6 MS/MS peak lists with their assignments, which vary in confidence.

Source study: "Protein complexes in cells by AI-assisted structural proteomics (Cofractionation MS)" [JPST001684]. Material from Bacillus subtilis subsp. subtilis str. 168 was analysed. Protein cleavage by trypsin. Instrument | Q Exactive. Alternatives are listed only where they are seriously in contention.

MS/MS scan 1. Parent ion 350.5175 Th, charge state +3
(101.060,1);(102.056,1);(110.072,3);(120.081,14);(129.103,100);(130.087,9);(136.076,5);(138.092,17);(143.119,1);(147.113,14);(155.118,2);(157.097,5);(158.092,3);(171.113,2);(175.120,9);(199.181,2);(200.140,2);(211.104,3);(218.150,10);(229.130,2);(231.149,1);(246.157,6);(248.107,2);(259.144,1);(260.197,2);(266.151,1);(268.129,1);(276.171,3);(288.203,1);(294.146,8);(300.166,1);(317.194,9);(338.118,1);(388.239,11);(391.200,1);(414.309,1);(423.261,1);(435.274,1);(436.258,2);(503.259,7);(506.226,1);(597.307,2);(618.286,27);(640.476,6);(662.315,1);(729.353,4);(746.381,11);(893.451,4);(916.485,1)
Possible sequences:
1) GVFKDDAAAR (confidence 99%)
Cleavages seen: 8 of 9; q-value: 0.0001; From protein: GTP cyclohydrolase 1 (folE, P19465); Protein positions: 170-179
Interpreted peaks: F immonium 120.081; a2 129.103; b2 157.097; y1-NH3 158.092; y1 175.120; y2-NH3 229.130; y2 246.157; a3 276.171; y3-NH3 300.166; y3 317.194; internal FKD 391.200; y5 503.259; internal FKDD 506.226; y6 618.286; b6 662.315; y7-NH3 729.353; y7 746.381; y8 893.451

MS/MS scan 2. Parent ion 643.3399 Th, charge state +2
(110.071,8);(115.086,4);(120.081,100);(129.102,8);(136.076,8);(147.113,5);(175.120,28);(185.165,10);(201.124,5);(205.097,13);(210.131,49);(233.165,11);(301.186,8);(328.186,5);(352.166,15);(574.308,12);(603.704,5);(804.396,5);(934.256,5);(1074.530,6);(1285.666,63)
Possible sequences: no confident match

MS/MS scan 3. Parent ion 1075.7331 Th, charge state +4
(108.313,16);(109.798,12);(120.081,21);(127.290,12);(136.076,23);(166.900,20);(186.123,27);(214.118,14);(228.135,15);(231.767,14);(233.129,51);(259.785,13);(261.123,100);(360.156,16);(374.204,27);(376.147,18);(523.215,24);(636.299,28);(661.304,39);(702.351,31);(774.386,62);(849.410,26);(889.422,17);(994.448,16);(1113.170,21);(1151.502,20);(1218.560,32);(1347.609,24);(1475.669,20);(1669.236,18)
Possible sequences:
1) FDPYINVDPGTMSPYQHGEVFVTDDGAETDLDLGHYER (confidence 90%)
Cleavages seen: 10 of 37; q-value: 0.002; From protein: CTP synthase (pyrG, P13242); Protein positions: 40-77
Interpreted peaks: F immonium 120.081; Y immonium 136.076; internal NV-CO 186.123; internal NV 214.118; internal IN 228.135; internal PY-CO 233.129; internal PY 261.123; b3 360.156; internal PYI 374.204; internal DPY 376.147; b4 523.215; b5 636.299; y5 661.304; y6 774.386; b7 849.410; y7 889.422; y10 1218.560; y11 1347.609; y13 1475.669

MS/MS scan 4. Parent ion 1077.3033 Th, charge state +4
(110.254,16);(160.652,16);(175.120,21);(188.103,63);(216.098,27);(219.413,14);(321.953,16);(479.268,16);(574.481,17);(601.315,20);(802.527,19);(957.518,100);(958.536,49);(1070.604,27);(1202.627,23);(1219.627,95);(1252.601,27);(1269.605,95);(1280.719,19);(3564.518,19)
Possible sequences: no reliable match

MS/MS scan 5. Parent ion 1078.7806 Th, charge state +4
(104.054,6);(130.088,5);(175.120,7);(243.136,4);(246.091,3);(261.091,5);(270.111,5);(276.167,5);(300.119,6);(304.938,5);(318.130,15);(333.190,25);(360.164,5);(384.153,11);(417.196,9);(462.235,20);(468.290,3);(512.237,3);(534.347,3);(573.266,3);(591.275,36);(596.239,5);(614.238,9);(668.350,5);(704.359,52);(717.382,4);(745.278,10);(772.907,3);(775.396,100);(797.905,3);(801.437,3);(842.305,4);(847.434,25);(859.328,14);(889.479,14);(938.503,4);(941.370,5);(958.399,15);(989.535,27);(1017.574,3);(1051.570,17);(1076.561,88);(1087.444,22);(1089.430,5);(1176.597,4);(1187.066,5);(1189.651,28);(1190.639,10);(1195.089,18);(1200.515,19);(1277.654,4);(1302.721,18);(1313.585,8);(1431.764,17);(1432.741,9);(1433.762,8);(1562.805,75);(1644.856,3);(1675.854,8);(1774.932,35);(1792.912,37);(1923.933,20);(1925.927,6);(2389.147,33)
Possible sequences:
1) TTDVTGIIHLPEGVEMVMPGDNTEMNVELISTIAIEEGTR (confidence 99%)
Cleavages seen: 24 of 39; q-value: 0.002; From protein: Elongation factor Tu (tuf, P33166); Protein positions: 337-376
Interpreted peaks: M immonium 104.054; y1 175.120; internal EL 243.136; internal MN 246.091; internal EM 261.091; internal PGD 270.111; y2 276.167; b3-H2O 300.119; b3 318.130; y3 333.190; internal PGDN 384.153; b4 417.196; y4 462.235; internal PEGVE 512.237; y5-H2O 573.266; y5 591.275; internal PGDNTE 614.238; y6 704.359; b14 2+ 717.382; b15-H2O 2+ 772.907; y7 775.396; b8 801.437; b16 2+ 847.434; b9 938.503; y9 989.535; b10 1051.570; y10 1076.561; y11 1189.651; y22 2+ 1195.089; b12 1277.654; y12 1302.721; y13 1431.764; b14 1433.762; b15 1562.805; y15 1644.856; b16-H2O 1675.854; b17-H2O 1774.932; b17 1792.912; b18 1923.933; b36 2+ 1925.927; y22 2389.147

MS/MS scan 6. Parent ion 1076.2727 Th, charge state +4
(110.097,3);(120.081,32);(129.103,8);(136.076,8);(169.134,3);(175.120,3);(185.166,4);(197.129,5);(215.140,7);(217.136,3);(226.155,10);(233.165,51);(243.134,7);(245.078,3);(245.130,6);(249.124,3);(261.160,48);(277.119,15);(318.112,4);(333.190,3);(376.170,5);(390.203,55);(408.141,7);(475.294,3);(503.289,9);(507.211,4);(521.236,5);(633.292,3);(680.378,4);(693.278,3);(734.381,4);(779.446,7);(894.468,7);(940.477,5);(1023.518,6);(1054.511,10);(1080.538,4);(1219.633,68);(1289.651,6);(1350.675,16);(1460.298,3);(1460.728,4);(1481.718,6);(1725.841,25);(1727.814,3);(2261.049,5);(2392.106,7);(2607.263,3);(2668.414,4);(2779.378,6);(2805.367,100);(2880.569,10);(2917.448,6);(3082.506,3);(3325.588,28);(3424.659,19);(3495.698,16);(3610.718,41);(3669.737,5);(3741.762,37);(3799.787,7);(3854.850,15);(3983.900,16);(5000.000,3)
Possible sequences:
1) LMEENDIPINISSSPDDLAYIMYTSGSTGRPKGVM(ox)ITNR (confidence 35%)
2) LMEENDIPINISSSPDDLAYIM(ox)YTSGSTGRPKGVMITNR (confidence 25%)
3) other (confidence 40%)
The fragments leave the site open.
Interpreted peaks (first sequence): Y immonium 136.076; y1 175.120; a2 217.136; b2 245.130; y3 390.203; y4 503.289; y5-NH3 633.292; b35 3799.787